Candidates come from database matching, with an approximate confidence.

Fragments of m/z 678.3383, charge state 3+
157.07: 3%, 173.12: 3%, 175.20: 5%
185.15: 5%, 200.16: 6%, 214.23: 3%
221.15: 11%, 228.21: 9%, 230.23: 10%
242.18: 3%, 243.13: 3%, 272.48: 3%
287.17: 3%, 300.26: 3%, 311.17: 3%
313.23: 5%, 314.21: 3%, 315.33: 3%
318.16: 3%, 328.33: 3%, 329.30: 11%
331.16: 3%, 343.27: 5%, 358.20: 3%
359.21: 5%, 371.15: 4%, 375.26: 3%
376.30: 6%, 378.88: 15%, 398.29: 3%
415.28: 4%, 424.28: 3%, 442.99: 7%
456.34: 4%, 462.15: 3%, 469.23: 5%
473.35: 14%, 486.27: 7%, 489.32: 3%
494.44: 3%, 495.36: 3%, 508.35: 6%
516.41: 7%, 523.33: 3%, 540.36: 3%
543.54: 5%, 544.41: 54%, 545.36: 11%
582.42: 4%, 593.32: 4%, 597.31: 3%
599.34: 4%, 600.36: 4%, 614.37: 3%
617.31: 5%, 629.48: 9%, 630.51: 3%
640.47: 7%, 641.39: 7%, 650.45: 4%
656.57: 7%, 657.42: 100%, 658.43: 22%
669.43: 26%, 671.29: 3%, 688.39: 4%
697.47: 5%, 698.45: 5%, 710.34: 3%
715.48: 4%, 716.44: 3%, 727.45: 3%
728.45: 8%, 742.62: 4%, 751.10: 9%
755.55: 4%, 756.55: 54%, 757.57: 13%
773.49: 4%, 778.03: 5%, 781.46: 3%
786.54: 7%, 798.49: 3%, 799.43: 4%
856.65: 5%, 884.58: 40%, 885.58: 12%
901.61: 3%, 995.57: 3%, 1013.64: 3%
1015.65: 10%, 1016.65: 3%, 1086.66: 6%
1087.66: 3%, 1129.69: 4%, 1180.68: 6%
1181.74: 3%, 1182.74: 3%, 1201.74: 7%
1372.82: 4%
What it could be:
  (tmt)-ENALVQMADGNQAQLAM | confident
Calculated mass: 2031.9921 Da; Cleavages seen: 12 of 16; Protein: Polypyrimidine tract-binding protein 1 (PTBP1, P26599); Taxon: Homo sapiens; Peptide ends: one end was not made by the enzyme; Order not fixed by the main ion series: G10-N11, A13-L15, A16-M17
Peak identities: [(657.42, "b4"), (544.41, "b3"), (756.55, "b5"), (884.58, "b6"), (658.43, "b4 13C"), (378.88, "b5^2+"), (473.35, "b2"), (757.57, "b5 13C"), (885.58, "b6 13C"), (545.36, "b3 13C"), (329.30, "b4^2+"), (221.15, "y2"), (1015.65, "b7"), (751.10, "b12^2+"), (629.48, "a4"), (640.47, "b4-NH3"), (1201.74, "b9"), (1086.66, "b8"), (359.21, "b1"), (456.34, "b2-NH3"), (1372.82, "b11"), (1087.66, "b8 13C"), (1016.65, "b7 13C")]

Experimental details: Source species: Homo sapiens. Peptides were generated by digestion with trypsin. The instrument in this experiment was Orbitrap Fusion; ions were fragmented by HCD. Fragment m/z values are accurate only to about 0.5.